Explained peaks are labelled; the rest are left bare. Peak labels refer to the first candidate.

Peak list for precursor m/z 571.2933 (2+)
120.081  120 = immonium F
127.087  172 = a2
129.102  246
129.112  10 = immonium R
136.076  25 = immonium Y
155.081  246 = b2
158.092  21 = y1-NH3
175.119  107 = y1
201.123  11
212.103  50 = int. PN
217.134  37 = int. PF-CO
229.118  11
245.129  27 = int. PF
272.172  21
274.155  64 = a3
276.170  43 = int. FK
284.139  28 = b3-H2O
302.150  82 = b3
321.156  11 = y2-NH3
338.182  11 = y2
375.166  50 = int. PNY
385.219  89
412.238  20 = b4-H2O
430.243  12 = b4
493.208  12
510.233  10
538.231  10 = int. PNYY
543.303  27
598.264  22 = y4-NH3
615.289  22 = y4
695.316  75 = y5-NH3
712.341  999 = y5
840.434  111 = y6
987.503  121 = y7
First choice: GPFKPNYYR (99%)
PTMs: none; Intensity explained: 85%; Measured neutral mass: 1140.572 Da; Order not shown by the fragments: G1-P2, N6-Y7

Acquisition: This sample is of Homo sapiens origin. Fragmentation by HCD.